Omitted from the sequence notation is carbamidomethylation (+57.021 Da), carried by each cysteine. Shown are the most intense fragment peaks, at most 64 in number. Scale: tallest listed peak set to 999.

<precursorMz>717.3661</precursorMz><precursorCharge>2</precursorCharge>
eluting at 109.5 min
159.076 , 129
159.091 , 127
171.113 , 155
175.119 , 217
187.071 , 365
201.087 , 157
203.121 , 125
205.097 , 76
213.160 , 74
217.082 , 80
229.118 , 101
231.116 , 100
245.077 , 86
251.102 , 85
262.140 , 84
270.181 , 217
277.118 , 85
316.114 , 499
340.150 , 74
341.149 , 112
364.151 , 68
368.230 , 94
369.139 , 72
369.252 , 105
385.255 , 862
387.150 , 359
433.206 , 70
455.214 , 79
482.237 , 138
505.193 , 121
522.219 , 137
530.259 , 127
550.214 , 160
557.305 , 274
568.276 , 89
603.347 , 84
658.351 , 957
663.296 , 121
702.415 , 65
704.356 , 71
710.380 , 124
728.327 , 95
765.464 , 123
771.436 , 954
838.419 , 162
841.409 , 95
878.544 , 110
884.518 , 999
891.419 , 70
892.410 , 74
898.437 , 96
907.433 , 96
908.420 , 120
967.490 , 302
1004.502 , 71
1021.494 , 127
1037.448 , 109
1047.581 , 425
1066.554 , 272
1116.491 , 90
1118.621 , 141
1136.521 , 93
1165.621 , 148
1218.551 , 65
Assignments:
175.119 y1 +R
385.255 y3 +PI
557.305 y5 +GD
658.351 y6 +T
771.436 y7 +I
884.518 y8 +L
1047.581 y9 +Y
1118.621 y10 +A
187.071 b2 +AD
316.114 b3 +E
387.150 b4 +A
550.214 b5 +Y
663.296 b6 +L
368.230 y3-17
369.139 b4-18
159.076 a2
522.219 a5
201.087 internal EA
217.082 internal DE-28
245.077 internal DE
364.151 internal EAY
Best hit: ADEAYLITGDPIR (very strong)
Elemental formula: C63H100N16O22 | Error: -1.5 ppm | Backbone bonds with an ion: 9 of 12 | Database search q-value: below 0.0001 | From protein: Biotin carboxylase (accC2, O67449) | Measured neutral mass: 1432.718 Da | Residues the ladder does not order: A1-D2, G9-D10, P11-I12

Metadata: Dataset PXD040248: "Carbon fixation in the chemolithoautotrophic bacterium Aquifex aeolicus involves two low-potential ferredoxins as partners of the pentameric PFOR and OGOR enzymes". The analysed material came from Aquifex aeolicus. Conditions of this sample: strain: VF5; material: cells; medium: SME mineral medium with thiosulfate under H2/CO2; time: late exponential phase; extract: total protein extract (5% SDS), S-Trap digestion. The proteins underwent trypsin digestion. Fragmentation was carried out by HCD, with Q Exactive as the instrument.